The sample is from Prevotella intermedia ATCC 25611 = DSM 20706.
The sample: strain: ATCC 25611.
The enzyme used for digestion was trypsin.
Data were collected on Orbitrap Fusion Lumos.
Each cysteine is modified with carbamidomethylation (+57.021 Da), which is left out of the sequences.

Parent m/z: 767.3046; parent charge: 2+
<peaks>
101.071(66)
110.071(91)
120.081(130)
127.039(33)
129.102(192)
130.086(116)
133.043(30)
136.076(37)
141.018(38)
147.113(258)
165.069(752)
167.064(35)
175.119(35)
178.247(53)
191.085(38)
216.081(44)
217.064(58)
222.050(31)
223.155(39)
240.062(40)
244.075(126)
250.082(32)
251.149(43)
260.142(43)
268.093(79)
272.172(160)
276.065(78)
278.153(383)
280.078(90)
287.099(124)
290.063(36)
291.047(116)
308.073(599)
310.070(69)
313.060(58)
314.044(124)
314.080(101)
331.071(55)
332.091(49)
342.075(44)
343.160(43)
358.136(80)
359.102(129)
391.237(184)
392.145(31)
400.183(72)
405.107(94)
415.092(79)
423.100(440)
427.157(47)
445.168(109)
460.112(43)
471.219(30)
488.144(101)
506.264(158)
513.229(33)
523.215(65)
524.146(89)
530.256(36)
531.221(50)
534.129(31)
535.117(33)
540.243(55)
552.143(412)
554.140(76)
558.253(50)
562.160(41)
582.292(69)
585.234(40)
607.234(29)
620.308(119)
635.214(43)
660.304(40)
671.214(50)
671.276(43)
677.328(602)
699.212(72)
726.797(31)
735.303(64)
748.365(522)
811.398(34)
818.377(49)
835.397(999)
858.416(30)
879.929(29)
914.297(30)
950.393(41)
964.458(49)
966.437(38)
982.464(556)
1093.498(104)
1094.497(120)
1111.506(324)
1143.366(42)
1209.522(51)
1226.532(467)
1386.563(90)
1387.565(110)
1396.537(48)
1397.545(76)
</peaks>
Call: M[Oxidation]CDEFSAGNDLMK
Match confidence: confident
Explained intensity: 70%
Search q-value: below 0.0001
Precursor neutral mass: 1532.595 Da
Stretches of unproven order: none
Fragment annotation:
immonium F	120.08
y1-H2O	129.10
y1-NH3	130.09
immonium C(cam)	133.04
y1	147.11
b2-CH4SO	244.08
y2-H2O	260.14
internal CD	276.07
y2	278.15
a2	280.08
internal GND	287.10
b2-H2O	290.06
b2	308.07
internal NDL	343.16
internal AGND	358.14
b3-CH4SO	359.10
y3	391.24
internal DEF	392.15
internal GNDL	400.18
internal CDE	405.11
b3	423.10
b4-CH4SO	488.14
y4	506.26
a4	524.15
b4-H2O	534.13
b4	552.14
y5	620.31
b5-CH4SO	635.21
y6-NH3	660.30
a5	671.21
y6	677.33
b5	699.21
prec-CH4SO²⁺	735.30
y7	748.37
y8-NH3	818.38
y8	835.40
b8	914.30
y9-H2O	964.46
y9	982.46
y10-H2O	1093.50
y10-H2O M+1	1094.50
y10	1111.51
b10	1143.37
y11	1226.53
y12	1386.56
y12 M+1	1387.57